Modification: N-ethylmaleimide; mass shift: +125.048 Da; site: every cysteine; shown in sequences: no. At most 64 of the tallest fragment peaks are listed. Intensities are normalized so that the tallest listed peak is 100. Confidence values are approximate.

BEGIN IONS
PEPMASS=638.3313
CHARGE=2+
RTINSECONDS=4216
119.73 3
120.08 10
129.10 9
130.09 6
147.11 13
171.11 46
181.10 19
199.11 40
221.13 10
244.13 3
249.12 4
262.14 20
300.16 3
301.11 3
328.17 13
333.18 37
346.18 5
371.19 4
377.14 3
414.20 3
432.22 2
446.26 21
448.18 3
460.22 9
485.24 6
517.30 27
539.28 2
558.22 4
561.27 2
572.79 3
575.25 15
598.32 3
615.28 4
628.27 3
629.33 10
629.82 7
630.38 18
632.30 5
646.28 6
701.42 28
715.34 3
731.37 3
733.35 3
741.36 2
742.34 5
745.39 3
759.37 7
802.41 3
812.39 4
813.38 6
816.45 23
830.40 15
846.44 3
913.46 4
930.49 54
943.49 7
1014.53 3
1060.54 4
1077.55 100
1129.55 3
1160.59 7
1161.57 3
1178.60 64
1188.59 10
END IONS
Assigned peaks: 120.08 (imm. F); 129.10 (y1-18); 130.09 (y1-17); 147.11 (y1); 171.11 (a2); 181.10 (b2-18); 199.11 (b2); 221.13 (int(TF-28)); 244.13 (y2-18); 249.12 (int(TF)); 262.14 (y2); 300.16 (int(DAL)); 301.11 (int(NDA)); 328.17 (b3-18); 333.18 (y3); 346.18 (b3); 371.19 (int(DALA)); 377.14 (int(FND)); 414.20 (int(NDAL)); 432.22 (a4); 446.26 (y4); 448.18 (int(FNDA)); 460.22 (b4); 517.30 (y5); 539.28 (y10^2); 558.22 (b5-17); 575.25 (b5); 628.27 (b6-18); 629.33 (parent-18^2); 629.82 (parent-17^2); 630.38 (y6); 646.28 (b6); 701.42 (y7); 731.37 (a7); 741.36 (b7-18); 742.34 (b7-17); 759.37 (b7); 802.41 (a8); 812.39 (b8-18); 813.38 (b8-17); 816.45 (y8); 830.40 (b8); 913.46 (y9-17); 930.49 (y9); 943.49 (b9); 1014.53 (b10); 1060.54 (y10-17); 1077.55 (y10); 1129.55 (b11); 1160.59 (y11-18); 1161.57 (y11-17); 1178.60 (y11)
Possible identities:
  PTFNDALAIADK | 99%
Modified residues: none | Precursor mass error: -2.1 ppm | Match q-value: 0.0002 | Measured neutral mass: 1274.648 Da | Cleavage: one end was not made by the enzyme | Stretches of unproven order: none

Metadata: Organisms in this study: Yarrowia lipolytica and Rhodotorula toruloides. The study tests whether lipid accumulation in nitrogen- or phosphorus-limited oleaginous yeasts comes from higher lipid biosynthetic flux or from less dilution by growth, using 13C-glucose tracing and quantitative proteomics in Rhodotorula toruloides and Yarrowia lipolytica. These runs are label-free, absolute-quantification proteomics of R. toruloides lysate spiked with the UPS2 standard and fractionated by reverse-phase HPLC. Sample conditions: strain: IFO0880; material: cells; method: label-free data-dependent acquisition, Orbitrap Fusion Lumos. Proteins were subjected to digestion with trypsin. Fragmentation was carried out by HCD.